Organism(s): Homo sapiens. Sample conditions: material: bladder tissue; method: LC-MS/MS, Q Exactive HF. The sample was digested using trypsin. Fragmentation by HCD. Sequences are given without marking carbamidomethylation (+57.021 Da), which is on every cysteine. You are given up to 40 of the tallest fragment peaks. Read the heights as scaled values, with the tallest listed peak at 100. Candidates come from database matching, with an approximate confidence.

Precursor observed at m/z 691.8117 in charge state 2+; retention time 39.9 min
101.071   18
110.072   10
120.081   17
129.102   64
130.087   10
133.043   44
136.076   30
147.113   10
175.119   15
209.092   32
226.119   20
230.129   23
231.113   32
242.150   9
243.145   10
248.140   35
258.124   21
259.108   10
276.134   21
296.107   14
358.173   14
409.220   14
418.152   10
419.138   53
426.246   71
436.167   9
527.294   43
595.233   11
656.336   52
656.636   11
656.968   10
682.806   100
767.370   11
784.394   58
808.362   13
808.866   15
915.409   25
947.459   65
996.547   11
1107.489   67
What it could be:
1. QFCYQETPGPR, probability 0.99
PTMs: only the fixed ones
Theoretical neutral mass: 1381.6085 Da
Error: +0.3 ppm
Explained intensity: 69%
Backbone bonds with an ion: 7 of 10
Neutral mass: 1381.609 Da
Residues whose order the peaks leave open: Q1-F2, P8-P10
Peaks accounted for: y1 = 175.119, y4 = 426.246, y5 = 527.294, y6 = 656.336, y7 = 784.394, y8 = 947.459, y9 = 1107.489, b2 = 276.134, b3 = 436.167, y4-17 = 409.220, y7-17 = 767.370, b2-18 = 258.124, b2-17 = 259.108, b3-18 = 418.152, b3-17 = 419.138, a1 = 101.071, a2 = 248.140, parent-18^2 = 682.806, immonium F = 120.081, immonium C(cam) = 133.043, immonium Y = 136.076